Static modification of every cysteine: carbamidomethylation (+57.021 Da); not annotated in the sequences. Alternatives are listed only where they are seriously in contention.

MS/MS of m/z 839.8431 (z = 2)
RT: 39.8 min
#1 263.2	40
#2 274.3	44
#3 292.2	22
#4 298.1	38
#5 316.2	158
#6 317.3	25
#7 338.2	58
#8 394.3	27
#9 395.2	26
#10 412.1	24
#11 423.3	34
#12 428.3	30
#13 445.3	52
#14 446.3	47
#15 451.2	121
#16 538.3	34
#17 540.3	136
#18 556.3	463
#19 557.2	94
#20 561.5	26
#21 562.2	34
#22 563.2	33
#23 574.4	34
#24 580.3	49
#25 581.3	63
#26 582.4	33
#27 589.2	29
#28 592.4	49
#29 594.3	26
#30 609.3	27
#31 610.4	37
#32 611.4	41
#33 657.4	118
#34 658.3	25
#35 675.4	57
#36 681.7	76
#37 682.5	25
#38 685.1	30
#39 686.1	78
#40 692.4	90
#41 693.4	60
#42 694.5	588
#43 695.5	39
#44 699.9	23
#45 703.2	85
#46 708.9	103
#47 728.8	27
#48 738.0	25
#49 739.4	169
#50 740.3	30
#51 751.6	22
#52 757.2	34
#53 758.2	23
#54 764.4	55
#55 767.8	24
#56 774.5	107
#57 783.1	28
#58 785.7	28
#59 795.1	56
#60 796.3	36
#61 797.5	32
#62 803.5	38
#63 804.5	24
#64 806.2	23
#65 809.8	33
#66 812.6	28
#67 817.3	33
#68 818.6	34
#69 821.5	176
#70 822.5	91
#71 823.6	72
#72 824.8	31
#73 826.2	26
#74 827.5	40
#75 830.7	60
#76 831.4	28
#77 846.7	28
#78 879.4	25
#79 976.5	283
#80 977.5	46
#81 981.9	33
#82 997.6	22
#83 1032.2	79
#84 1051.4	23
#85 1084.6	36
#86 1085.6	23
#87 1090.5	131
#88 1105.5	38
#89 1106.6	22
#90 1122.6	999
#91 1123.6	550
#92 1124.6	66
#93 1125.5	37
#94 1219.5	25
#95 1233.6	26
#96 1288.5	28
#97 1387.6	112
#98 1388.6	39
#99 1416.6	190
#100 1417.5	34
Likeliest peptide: MCPAENPGCRDQPF (confident, 99%)
PTMs: only the fixed ones
Calculated monoisotopic mass: 1677.6698 Da
Precursor mass error: +1.1 ppm
Share of listed intensity explained: 25%
Backbone bonds with an ion: 8 of 13
Protein: Fibulin-5 (FBLN5, Q9UBX5)
Location: 333-346
Observed mass: 1677.672 Da
Specificity: one end was not made by the enzyme
Residues whose order the peaks leave open: P3-A4, G8-D11, P13-F14
Fragment ions: [(263.2, "y_2+"), (879.4, "y_7+"), (976.5, "y_8+"), (1090.5, "y_9+"), (1219.5, "y_10+"), (1387.6, "y_12+"), (694.5, "y_12++"), (774.5, "y_13++"), (292.2, "b_2+"), (589.2, "b_5+"), (703.2, "b_6+"), (1288.5, "b_11+"), (1416.6, "b_12+"), (708.9, "b_12++"), (675.4, "a_6+"), (977.5, "y_8+ iso1"), (1417.5, "b_12+ iso1")]

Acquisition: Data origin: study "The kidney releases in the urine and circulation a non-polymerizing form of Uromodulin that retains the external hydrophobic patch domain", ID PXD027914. Biological source: Homo sapiens. The study asks whether a non-polymerizing form of uromodulin that keeps the external hydrophobic patch (THP+EHP) exists in urine and serum. Uromodulin was immunoprecipitated from human urine (after removing polymerizing THP) or from serum and digested with trypsin or chymotrypsin to map its C terminus by LC-MS/MS with different fragmentation modes. Sample details: method: Orbitrap Fusion Lumos, chymotrypsin digest, CID. Protease for the digest: chymotrypsin. Fragmentation = CID. MS2 resolution: low (0.5 m/z tolerance).